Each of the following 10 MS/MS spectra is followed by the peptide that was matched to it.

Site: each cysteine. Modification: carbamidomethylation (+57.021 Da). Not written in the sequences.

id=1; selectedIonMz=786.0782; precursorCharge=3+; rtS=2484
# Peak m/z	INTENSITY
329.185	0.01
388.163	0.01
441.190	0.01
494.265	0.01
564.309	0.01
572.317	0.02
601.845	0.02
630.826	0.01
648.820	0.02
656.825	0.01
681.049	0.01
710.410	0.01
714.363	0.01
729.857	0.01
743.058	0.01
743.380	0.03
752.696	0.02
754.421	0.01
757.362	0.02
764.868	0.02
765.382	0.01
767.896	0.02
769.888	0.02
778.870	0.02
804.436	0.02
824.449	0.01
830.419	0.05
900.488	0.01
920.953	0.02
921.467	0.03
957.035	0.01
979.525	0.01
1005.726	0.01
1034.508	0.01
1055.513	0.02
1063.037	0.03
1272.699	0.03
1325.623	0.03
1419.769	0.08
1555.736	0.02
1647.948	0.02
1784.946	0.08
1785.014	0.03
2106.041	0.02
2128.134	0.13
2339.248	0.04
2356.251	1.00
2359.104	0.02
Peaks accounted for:
2356.25  prec
2128.13  y20
1419.77  y14
1784.95  y17
1272.70  y13
572.32  b5
804.44  b7-H2O
767.90  y15 2+
900.49  y9
494.27  y10 2+
824.45  y16 2+
957.04  y18 2+
Suggested sequence: LDSQKHIDFALTSPFGGGRPGR
Match probability: 90%
Mass error: +1.9 ppm | Protein: Small ribosomal subunit protein uS4z (RPS9B, Q9LXG1) | Residues: 152-173 | Protein's organism: Arabidopsis thaliana

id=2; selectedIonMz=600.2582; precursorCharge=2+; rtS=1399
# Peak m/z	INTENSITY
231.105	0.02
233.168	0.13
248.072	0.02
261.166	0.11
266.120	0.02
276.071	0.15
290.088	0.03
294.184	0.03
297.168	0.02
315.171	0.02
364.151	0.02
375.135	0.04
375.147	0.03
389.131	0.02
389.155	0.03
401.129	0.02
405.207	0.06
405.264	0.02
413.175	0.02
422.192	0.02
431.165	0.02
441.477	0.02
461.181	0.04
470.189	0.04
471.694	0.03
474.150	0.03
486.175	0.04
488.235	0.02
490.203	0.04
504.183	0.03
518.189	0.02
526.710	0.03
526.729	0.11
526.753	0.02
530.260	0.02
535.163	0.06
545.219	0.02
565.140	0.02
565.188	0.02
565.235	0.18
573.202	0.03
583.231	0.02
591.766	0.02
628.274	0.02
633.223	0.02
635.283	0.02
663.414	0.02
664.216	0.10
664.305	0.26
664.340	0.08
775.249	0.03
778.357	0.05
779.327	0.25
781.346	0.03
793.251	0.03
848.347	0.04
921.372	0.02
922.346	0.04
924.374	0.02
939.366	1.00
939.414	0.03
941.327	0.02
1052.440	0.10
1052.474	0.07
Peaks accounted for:
939.37  y7
664.31  y5
779.33  y6
565.24  y4
233.17  a2
526.73  y8 2+
261.17  b2
1052.44  y8
405.21  y3
470.19  y7 2+
375.14  int(CDV)
461.18  y7-H2O 2+
922.35  y7-NH3
389.16  int(ICD)
504.18  int(DVCE)
921.37  y7-H2O
924.37  b7
635.28  b5
Suggested sequence: FICDVCEEK
Match probability: 99%
Mass error: +1.7 ppm

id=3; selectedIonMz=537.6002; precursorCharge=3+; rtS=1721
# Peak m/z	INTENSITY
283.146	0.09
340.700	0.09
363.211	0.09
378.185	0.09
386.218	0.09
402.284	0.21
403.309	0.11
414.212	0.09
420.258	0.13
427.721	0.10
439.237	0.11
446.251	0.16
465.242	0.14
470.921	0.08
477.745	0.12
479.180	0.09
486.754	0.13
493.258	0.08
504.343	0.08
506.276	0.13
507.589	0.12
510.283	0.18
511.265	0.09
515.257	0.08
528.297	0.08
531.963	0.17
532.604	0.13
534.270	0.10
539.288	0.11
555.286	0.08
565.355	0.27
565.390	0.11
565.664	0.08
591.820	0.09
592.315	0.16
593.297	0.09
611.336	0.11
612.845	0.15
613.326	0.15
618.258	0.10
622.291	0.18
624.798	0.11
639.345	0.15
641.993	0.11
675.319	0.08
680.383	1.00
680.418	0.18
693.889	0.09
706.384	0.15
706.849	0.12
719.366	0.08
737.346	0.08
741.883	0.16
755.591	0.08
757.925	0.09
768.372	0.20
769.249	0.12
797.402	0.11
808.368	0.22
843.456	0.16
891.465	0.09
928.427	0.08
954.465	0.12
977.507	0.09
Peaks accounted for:
680.38  y5
565.36  y4
402.28  y3
622.29  b5-NH3
954.47  y7-H2O
477.75  y7-H2O 2+
624.80  y9 2+
534.27  int(DYRV)
Suggested sequence: KAYFEEYDYRVK
Match probability: 90%
Mass error: +0.7 ppm

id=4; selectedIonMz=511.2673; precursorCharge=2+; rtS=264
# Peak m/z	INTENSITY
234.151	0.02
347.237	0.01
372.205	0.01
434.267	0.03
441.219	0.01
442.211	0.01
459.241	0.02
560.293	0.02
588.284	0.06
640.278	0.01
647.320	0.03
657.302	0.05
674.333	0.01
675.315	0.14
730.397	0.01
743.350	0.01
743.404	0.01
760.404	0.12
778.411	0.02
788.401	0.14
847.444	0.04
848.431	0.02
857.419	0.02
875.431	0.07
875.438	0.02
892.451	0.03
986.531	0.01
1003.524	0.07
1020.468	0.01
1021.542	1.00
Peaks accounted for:
1021.54  prec
675.32  b6
788.40  b7
760.40  a7
875.43  b8
588.28  b5
657.30  b6-H2O
847.44  a8
647.32  a6
434.27  y4
857.42  b8-H2O
778.41  y7
234.15  y2
459.24  y8-NH3 2+
372.21  b3
442.21  b4-NH3
347.24  y3
Suggested sequence: SRQSESLSK
Match probability: 99%
Mass error: +0.1 ppm | Protein: PHD finger protein ALFIN-LIKE 6 (AL6, Q8S8M9) | Residues: 163-171 | Protein's organism: Arabidopsis thaliana

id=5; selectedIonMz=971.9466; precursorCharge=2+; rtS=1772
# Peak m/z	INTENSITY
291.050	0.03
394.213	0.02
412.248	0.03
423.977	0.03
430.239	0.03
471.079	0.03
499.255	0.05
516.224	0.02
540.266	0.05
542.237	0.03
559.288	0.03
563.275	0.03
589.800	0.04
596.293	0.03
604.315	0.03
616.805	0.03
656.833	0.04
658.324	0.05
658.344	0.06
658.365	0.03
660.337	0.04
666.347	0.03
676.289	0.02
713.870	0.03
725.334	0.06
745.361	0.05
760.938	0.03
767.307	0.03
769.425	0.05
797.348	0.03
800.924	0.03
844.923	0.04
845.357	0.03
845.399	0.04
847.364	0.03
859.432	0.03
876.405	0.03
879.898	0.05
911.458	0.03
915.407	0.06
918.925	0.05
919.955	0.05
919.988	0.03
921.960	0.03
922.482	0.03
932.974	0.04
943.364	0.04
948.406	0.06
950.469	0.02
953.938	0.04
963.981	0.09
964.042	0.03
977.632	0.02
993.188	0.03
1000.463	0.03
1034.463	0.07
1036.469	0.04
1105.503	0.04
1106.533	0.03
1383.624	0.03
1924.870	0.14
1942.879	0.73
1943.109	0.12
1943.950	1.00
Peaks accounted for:
1034.46  y10
915.41  y19 2+
879.90  y18 2+
499.26  b6-H2O
658.32  y6
745.36  y7
1105.50  y11
430.24  b5
Suggested sequence: IAASSSSSFASSDSPPDMAK
Match probability: 90%
Mass error: +8.3 ppm

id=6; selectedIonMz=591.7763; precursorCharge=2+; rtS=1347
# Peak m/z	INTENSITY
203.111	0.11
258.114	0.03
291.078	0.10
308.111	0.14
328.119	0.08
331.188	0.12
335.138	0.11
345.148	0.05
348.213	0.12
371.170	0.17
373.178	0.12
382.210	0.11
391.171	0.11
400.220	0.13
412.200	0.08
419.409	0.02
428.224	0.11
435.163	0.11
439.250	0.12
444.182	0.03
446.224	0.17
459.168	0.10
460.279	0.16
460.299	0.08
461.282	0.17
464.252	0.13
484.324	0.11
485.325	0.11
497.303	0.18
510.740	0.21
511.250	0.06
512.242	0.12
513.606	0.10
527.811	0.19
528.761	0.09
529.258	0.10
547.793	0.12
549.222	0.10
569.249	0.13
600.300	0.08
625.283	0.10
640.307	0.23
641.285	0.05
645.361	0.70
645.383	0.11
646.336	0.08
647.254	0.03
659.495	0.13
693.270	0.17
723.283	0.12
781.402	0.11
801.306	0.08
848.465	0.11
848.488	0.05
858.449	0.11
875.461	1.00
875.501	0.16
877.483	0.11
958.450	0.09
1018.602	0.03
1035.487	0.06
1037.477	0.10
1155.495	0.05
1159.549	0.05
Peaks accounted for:
875.46  y8
645.36  y6
460.28  y4
308.11  b2
723.28  b6
1035.49  y9
Suggested sequence: FCTENAIEAK
Match probability: 90%
Mass error: -0.5 ppm

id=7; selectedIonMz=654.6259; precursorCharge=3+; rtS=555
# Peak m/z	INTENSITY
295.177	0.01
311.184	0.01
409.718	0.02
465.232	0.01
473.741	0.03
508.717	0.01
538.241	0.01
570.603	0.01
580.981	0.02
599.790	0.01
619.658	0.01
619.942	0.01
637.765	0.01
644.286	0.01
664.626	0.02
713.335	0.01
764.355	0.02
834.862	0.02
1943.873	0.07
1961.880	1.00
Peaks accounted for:
834.86  y13 2+
508.72  b8 2+
538.24  b4
637.77  b10 2+
Suggested sequence: HRDEPEHDEEWNRGR
Match probability: 90%
Mass error: +1.7 ppm

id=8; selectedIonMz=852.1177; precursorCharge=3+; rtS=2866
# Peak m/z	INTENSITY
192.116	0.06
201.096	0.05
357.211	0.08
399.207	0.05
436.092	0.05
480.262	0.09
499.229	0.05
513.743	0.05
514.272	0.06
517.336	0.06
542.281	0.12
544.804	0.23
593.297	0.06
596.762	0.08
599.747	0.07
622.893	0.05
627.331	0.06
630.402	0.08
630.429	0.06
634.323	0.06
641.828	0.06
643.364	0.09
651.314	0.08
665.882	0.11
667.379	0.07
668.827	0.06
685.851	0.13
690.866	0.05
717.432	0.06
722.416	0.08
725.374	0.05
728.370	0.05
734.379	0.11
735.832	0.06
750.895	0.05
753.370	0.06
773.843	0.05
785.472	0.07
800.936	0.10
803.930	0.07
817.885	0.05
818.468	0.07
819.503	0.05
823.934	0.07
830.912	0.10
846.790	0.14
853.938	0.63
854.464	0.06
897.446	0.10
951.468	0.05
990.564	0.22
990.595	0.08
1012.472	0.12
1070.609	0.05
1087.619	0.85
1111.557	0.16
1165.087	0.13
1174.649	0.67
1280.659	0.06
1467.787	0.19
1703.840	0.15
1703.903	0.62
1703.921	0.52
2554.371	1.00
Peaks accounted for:
2554.37  prec
1087.62  y10
1174.65  y11
990.56  y9
1111.56  b9
1012.47  b8
734.38  b6
665.88  y13 2+
897.45  b7
357.21  b3
722.42  y14 2+
818.47  y7
717.43  y6
517.34  y4
690.87  b12 2+
725.37  b13-H2O 2+
Suggested sequence: VKETEFYDVLGVSPTATEAEIKK
Match probability: 90%
Mass error: +3.9 ppm | Protein: DNAJ heat shock N-terminal domain-containing protein (At1g21080, F4HWD5) | Residues: 2-24 | Protein's organism: Arabidopsis thaliana

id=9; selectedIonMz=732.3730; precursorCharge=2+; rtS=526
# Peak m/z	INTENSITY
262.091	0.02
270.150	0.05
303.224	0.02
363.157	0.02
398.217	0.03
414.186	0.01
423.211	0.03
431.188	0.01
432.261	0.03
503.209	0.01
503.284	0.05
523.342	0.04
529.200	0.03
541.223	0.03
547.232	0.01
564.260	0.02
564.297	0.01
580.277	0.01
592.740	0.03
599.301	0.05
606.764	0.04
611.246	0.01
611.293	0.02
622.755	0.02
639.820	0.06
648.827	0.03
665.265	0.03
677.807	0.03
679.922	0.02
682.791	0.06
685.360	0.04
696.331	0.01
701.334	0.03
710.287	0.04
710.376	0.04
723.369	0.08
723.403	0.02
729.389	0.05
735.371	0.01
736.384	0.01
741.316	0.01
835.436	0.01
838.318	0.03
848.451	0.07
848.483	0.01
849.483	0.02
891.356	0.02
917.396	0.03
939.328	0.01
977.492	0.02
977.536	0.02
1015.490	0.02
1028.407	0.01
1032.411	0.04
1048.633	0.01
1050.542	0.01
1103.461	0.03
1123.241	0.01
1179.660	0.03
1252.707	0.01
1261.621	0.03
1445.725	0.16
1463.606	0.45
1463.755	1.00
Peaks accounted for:
1463.76  prec
723.37  prec-H2O 2+
848.45  y7
639.82  y11 2+
270.15  b3-NH3
729.39  b7
1261.62  y11-NH3
432.26  y3
977.49  y8
735.37  y6
Suggested sequence: GKTEAELSESEKR
Match probability: 90%
Mass error: +3.5 ppm

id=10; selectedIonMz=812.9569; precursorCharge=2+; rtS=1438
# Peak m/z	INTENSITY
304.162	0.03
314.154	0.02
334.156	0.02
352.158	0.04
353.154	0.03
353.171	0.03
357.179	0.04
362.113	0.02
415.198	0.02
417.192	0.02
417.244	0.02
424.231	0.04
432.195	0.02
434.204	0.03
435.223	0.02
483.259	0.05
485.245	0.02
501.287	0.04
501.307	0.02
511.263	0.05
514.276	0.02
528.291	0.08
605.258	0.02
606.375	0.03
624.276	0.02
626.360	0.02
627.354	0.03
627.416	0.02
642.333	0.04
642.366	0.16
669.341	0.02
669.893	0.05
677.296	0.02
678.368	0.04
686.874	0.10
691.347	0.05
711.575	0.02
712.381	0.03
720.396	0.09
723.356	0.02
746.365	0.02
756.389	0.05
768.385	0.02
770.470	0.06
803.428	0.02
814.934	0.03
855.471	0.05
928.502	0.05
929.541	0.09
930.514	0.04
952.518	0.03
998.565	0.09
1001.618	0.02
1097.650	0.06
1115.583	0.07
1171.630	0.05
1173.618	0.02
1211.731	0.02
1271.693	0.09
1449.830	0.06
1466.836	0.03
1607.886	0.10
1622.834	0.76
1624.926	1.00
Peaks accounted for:
642.37  y6
998.57  y9
528.29  b5
1449.83  y13-NH3
770.47  y7
1097.65  y10
855.47  b8
511.26  b5-NH3
669.89  y12 2+
756.39  b7
1466.84  y13
627.35  b6
415.20  b4
417.24  y4
Suggested sequence: TGQQLVEVKPQGVNK
Match probability: 90%
Mass error: +3.0 ppm

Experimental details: Species of origin: Arabidopsis thaliana. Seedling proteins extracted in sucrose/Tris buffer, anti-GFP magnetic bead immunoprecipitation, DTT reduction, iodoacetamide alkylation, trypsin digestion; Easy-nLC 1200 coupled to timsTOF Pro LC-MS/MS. Sample conditions: material: seedlings; time: 10 days; extract: anti-GFP immunoprecipitation. Cleaved with trypsin. For these measurements the instrument was timsTOF Pro and fragmentation was done by CID.